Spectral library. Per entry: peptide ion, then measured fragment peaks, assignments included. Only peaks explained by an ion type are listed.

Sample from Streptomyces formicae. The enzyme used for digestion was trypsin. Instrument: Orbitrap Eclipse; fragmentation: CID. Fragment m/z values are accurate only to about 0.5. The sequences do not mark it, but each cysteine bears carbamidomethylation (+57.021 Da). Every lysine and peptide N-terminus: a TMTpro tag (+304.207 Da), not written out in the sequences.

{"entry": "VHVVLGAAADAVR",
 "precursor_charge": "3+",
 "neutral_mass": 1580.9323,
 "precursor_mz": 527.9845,
 "mass": [370.2, 426.8, 730.4, 320.7, 490.8, 455.3, 843.5, 271.1, 602.3, 731.4, 541.4, 673.4, 561.9, 942.6, 844.5, 345.2, 460.3, 640.4, 404.3, 603.3, 471.8, 943.5, 654.9, 739.4, 674.4, 422.3],
 "ab": [100, 76, 75, 50, 46, 38, 37, 23, 21, 17, 15, 15, 12, 12, 12, 12, 11, 7, 6, 5, 4, 4, 4, 4, 4, 4],
 "label": ["b4^2", "b5^2", "y8", "b3^2", "b7^2", "b6^2", "y9", "b2^2", "y6", "y8 M+1", "b2", "y7", "b9^2", "y10", "y9 M+1", "y3", "y4", "b3", "b1", "y6 M+1", "y10^2", "y10 M+1", "b11^2", "b4", "y7 M+1", "y9^2"]}
Probability: 99%

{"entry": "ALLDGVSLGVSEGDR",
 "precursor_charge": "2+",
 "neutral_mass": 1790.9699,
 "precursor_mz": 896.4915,
 "mass": [1075.5, 717.4, 1190.5, 1303.6, 1076.5, 887.5, 602.3, 1617.7, 1416.7, 873.5, 489.3, 1229.7, 376.2, 832.4, 960.6, 942.5, 718.4, 546.3, 347.0, 1130.7, 1304.5, 874.4],
 "ab": [100, 76, 24, 23, 18, 16, 13, 11, 11, 11, 11, 10, 10, 9, 8, 8, 8, 6, 6, 5, 5, 4],
 "label": ["y11", "b4", "y12", "y13", "y11 M+1", "precursor-18^2", "b3", "b14", "y14", "b6", "b2", "b10", "b1", "y8", "b7", "b7-18", "b4 M+1", "y5-17", "y3", "b9", "y13 M+1", "b6 M+1"]}
Probability: 99%